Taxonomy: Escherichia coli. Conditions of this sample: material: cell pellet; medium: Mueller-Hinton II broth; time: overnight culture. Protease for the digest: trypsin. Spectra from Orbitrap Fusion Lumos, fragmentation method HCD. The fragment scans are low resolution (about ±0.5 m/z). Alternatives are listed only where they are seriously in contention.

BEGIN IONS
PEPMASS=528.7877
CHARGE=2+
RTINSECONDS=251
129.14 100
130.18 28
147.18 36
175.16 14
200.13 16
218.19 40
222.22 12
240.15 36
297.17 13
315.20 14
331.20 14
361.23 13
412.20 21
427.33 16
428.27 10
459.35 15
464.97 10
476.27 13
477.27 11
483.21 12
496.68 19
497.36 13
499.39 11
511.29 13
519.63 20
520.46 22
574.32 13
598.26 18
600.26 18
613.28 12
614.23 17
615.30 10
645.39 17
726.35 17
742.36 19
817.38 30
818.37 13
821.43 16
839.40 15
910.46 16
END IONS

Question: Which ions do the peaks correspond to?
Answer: y1-H2O (129.14), y1 (147.18), y2-H2O (200.13), y2 (218.19), b2-H2O (222.22), b2 (240.15), b3 (297.17), y3 (331.20), b4 (412.20), y4 (459.35), b5 (483.21), y5 (574.32), b6 (598.26), y6 (645.39), b7 (726.35), y8 (817.38), y8 isotope (818.37), b8-H2O (821.43), b8 (839.40), b9 (910.46)

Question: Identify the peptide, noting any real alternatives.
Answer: [Gln->pyro-Glu]-QKGDADKIAK
Match probability: 0.99

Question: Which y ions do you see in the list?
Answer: y1, y2, y3, y4, y5, y6 and y8.

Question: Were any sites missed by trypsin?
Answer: Total missed: 2 (after K2 and K7).

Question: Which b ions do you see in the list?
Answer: b2, b3, b4, b5, b6, b7, b8 and b9.